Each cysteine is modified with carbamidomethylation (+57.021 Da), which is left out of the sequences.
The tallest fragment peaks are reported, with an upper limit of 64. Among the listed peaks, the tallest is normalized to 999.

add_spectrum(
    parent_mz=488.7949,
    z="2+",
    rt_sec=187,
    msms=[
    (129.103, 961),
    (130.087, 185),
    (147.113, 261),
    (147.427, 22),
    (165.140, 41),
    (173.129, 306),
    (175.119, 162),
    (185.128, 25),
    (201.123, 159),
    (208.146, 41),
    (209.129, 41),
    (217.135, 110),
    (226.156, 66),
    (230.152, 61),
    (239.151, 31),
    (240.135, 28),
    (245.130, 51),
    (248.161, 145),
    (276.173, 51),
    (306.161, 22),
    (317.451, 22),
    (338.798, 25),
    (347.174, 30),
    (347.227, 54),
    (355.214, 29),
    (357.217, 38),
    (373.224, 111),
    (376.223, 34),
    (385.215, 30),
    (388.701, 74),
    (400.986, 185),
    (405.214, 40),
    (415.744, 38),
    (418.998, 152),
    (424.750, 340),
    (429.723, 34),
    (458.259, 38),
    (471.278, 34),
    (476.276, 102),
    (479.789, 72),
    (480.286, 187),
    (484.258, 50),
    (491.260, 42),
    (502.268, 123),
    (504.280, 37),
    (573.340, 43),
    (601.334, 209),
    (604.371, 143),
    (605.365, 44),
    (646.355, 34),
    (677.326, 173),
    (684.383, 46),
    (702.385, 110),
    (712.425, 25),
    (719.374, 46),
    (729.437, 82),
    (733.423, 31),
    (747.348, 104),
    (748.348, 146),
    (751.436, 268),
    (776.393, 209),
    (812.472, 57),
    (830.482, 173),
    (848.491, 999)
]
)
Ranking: {"KPFKEVTK": 0.99}
Mods: none | Formula: C46H77N11O12 | Calculated monoisotopic mass: 975.5753 Da | Mass error: -0.1 ppm | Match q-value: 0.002 | Precursor neutral mass: 975.575 Da | Stretches of unproven order: none
Labelled peaks:
y(1)-H2O 129.103
y(1)-NH3 130.087
y(1) 147.113
int(VT-CO) 173.129
int(VT) 201.123
b(2)-H2O 208.146
b(2)-NH3 209.129
int(PF-CO) 217.135
b(2) 226.156
y(2)-H2O 230.152
int(PF) 245.130
y(2) 248.161
int(FK) 276.173
y(3) 347.227
b(3)-H2O 355.214
int(KEV) 357.217
b(3) 373.224
y(6)++ 376.223
int(FKE) 405.214
b(7)++ 415.744
y(7)++ 424.750
y(4)-H2O 458.259
y(4) 476.276
precursor-H2O++ 479.789
precursor-NH3++ 480.286
int(PFKE) 502.268
int(FKEV) 504.280
int(PFKEV) 601.334
y(5) 604.371
int(PFKEVT) 702.385
b(6) 729.437
y(6)-H2O 733.423
y(6) 751.436
b(7)-H2O 812.472
b(7) 830.482
y(7) 848.491

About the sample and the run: The proteins had been digested by trypsin. The mass spectrometer was Q Exactive HF.